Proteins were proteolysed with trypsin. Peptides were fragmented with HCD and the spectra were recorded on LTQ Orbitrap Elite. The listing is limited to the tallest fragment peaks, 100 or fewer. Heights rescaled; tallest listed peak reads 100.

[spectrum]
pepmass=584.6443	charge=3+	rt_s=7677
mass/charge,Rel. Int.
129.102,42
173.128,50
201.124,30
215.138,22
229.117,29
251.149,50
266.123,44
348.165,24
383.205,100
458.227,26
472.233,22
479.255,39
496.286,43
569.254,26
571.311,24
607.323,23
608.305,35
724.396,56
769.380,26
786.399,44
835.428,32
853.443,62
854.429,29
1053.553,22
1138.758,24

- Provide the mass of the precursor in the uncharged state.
  The neutral mass is 1750.911 Da, from (m/z − 1.00728) × 3.

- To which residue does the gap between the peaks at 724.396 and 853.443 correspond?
  Measured gap 129.047 versus residue mass 129.043: a match to glutamate (E).

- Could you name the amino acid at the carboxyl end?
  Valine, written V.

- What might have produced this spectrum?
  1. VDKDLQSLEDILHQV (confidence 99%)

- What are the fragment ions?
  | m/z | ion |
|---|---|
| 173.128 | int. SL-CO |
| 201.124 | int. SL |
| 229.117 | y_2-NH3 |
| 251.149 | int. LH |
| 266.123 | int. HQ |
| 383.205 | y_3 |
| 458.227 | b_4 |
| 479.255 | y_4-NH3 |
| 496.286 | y_4 |
| 571.311 | b_5 |
| 724.396 | y_6 |
| 769.380 | b_7-NH3 |
| 786.399 | b_7 |
| 835.428 | y_7-H2O |
| 853.443 | y_7 |
| 1053.553 | y_9 |